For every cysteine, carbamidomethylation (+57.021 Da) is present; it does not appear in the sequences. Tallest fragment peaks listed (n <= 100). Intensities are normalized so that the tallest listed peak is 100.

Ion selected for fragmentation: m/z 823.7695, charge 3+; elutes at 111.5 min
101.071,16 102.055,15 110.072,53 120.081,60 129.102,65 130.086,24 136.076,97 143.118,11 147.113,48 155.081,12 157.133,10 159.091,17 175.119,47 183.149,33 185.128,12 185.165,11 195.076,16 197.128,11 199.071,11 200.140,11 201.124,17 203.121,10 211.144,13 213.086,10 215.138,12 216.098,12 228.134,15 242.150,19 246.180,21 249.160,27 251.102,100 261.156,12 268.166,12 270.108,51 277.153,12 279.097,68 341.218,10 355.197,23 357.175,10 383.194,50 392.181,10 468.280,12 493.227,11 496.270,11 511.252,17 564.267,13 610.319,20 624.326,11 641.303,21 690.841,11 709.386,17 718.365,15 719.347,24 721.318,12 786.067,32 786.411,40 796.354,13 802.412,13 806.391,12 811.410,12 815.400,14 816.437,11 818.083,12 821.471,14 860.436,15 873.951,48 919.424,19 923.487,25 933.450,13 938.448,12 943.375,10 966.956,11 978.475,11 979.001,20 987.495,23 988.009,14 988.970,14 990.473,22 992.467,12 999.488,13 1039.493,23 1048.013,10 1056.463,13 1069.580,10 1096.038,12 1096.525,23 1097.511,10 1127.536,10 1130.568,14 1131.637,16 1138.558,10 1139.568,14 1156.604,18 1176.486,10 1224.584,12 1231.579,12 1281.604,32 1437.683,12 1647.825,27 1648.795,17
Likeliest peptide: LPGDIQVVPIGVGPHANMQELER
Estimated probability: 99%
Modified residues: none | Theoretical neutral mass: 2468.2846 Da | Error: +0.8 ppm | Explained intensity: 36% | From protein: von Willebrand factor (Vwf, Q8CIZ8) | Residues whose order the peaks leave open: L1-P2, P9-I10, N17-E22
Assigned peaks: 110.072 (imm(H)); 270.108 (internal PGD); 383.194 (b4); 873.951 (y16++); 175.119 (y1); 183.149 (a2); 1281.604 (y11); 1647.825 (y15); 923.487 (y17++); 719.347 (y13++); 355.197 (a4); 990.473 (y8); 641.303 (y11++); 979.001 (y18-NH3++); 610.319 (internal PGDIQV); 919.424 (y7); 511.252 (internal PGDIQ); 101.071 (imm(Q)); 102.055 (imm(E)); 815.400 (y15-H2O++); 1139.568 (b22-NH3++); 564.267 (y9++); 211.144 (b2); 818.083 (parent-NH3+++); 1224.584 (y10); 268.166 (b3); 1437.683 (y13); 468.280 (a5); 690.841 (y12++); 496.270 (b5); 624.326 (b6); 1127.536 (y9); 357.175 (internal DIQ); 341.218 (internal IQV)

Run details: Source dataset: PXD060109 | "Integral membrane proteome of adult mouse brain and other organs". Sample from Mus musculus. Experimental condition: genotype: wild type; material: lung; extract: integral membrane fraction (carbonate-extracted); time: adult. For digestion, trypsin was used.